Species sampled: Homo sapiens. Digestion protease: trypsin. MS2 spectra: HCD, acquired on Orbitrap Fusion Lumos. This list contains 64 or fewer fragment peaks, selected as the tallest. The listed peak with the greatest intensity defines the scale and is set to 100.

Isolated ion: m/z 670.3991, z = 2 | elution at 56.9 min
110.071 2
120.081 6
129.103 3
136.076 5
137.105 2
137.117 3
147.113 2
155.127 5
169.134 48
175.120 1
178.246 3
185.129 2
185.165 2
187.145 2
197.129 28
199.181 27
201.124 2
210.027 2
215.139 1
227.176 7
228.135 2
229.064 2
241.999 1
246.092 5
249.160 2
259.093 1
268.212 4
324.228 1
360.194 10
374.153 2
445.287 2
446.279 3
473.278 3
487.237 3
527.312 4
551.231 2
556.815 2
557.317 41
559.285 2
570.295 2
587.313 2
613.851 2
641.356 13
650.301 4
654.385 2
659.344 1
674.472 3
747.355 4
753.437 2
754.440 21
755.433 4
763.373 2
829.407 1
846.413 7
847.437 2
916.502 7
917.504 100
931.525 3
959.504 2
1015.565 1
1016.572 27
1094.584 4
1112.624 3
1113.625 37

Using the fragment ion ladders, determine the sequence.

Charge 2+ and m/z 670.3991 put the neutral mass of the precursor at 1338.784 Da.

y ladder, starting at 19.018 for water plus a proton, read from the C-terminus:
y1 155.127: +136.109 = K(+8.01)
y2 268.212: +113.085 = L/I
y4 527.312: +259.100 = tentatively C(+57.02) + V, or M + Q, order unknown
y5 641.356: +114.044 = N
y6 754.440: +113.084 = L/I
y7 917.504: +163.064 = Y
y8 1016.572: +99.068 = V
y9 1113.625: +97.053 = P
Delta mass, final y ion to intact peptide (MH+): 226.17 = a gap consistent with L/I + L/I

b-ion ladder, read starting at the N-terminus, from a single proton (1.007):
b2 227.176: +226.169 = a gap consistent with L/I + L/I
b3 324.228: +97.052 = P

What the steps support is (226.169 Da)PVYLN(259.100 Da)LK(+8.01); they leave the rest open. L is written for L/I.

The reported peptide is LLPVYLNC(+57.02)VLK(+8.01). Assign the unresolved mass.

226.169 Da is LL, whose residues add up to 226.168.
259.100 Da is C(+57.02)V, whose residues add up to 259.099.
Peptide mass: 1338.782 Da (calculated).

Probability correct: 99%
Fragment matches: 136.076 Y immonium; 137.117 y1-18; 155.127 y1; 169.134 int PV-28; 197.129 int PV; 199.181 a2; 227.176 b2; 228.135 int LN; 268.212 y2; 324.228 b3; 360.194 int PVY; 374.153 int NC(+57.02)V; 473.278 int LPVY; 487.237 int LNC(+57.02)V; 527.312 y4; 551.231 int YLNC(+57.02); 557.317 y9^2+; 641.356 y5; 747.355 int PVYLNC(+57.02); 754.440 y6; 917.504 y7; 1016.572 y8; 1113.625 y9